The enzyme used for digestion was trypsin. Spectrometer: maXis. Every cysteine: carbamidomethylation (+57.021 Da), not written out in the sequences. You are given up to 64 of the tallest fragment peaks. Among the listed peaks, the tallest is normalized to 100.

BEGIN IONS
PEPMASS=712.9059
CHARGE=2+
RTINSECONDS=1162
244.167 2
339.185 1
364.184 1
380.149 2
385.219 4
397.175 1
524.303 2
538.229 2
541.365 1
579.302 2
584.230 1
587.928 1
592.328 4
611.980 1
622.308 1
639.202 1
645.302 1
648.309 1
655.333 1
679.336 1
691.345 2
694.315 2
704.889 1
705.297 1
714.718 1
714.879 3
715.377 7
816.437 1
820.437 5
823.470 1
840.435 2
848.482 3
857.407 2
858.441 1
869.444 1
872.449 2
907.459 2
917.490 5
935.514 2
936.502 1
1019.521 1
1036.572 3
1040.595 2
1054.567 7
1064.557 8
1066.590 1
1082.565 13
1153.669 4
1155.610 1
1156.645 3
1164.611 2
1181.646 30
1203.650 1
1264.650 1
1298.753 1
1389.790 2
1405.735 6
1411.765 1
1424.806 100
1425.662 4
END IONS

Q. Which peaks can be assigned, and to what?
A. 244.167 is y2 +PK | 1040.595 is y10 | 1155.610 is y11 +N(+0.98) | 385.219 is b3 +LRN(+0.98) | 579.302 is b5 +GH | 848.482 is b8 +VGI | 935.514 is b9 +S | 1082.565 is b10 +F | 1181.646 is b11 +V | 917.490 is b9-H2O | 1064.557 is b10-H2O | 1164.611 is b11-NH3 | 1424.806 is prec

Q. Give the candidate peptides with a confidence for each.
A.
  LRN(+0.98)GHVGISFVPK	99%